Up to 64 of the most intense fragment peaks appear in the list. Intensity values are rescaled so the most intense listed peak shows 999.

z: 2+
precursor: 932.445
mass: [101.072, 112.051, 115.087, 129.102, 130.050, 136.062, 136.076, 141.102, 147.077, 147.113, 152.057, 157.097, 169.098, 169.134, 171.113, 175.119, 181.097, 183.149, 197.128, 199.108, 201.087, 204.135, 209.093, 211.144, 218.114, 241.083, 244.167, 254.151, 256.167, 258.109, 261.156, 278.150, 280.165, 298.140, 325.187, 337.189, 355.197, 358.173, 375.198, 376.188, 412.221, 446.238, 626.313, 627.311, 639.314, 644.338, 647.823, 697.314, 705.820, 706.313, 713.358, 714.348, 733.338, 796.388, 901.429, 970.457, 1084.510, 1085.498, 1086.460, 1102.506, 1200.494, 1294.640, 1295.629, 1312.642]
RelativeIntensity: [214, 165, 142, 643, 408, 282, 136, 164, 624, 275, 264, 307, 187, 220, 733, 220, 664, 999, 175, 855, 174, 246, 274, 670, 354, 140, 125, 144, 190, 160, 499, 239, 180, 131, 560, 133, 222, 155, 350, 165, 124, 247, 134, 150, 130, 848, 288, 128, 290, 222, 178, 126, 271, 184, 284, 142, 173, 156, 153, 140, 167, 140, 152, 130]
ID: VGVPTPINSSTS[Phospho]PTANGGK [0.90] or VGVPTPINSS[Phospho]TSPTANGGK [0.05]
Positional isomers that this scan does not fully resolve.
PTMs: phosphorylation on S12; Elemental formula: C75H127N22O31P; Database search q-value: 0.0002; From protein: Protein phosphatase PP2A regulatory subunit B (rgb-1, V5IPN6); Organism: Neurospora crassa; Observed mass: 1862.875 Da; Stretches of unproven order: V1-G2, P4-T5, P6-I7, S9-S12, P13-T14
Marked peaks (best match): {"644.338": "y7", "129.102": "a2", "325.187": "internal PIN", "261.156": "y3", "375.198": "y4", "157.097": "b2", "705.820": "y14++", "901.429": "y10-H3PO4", "147.113": "y1", "446.238": "y5", "204.135": "y2", "355.197": "internal GVPT", "256.167": "b3", "713.358": "y8-H3PO4", "1200.494": "y12", "358.173": "y4-NH3", "1086.460": "y11", "627.311": "y7-NH3", "254.151": "internal GVP", "1102.506": "y12-H3PO4", "1312.642": "y14-H3PO4", "697.314": "y14-NH3++", "412.221": "internal PINS"}

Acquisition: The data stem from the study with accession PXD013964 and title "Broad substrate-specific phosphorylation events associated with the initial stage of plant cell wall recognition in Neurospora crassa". The sample was obtained from Neurospora crassa. Recorded for this sample: strain: FGSC 2489; genotype: wild type; medium: Vogel's salts, pre-grown on 2% sucrose; treatment: D-galacturonic acid + L-rhamnose; dose: 1 mM each; time: 2 minute; extract: IMAC phosphopeptide enrichment. Protein digestion was performed with trypsin. Spectra were acquired on Q Exactive.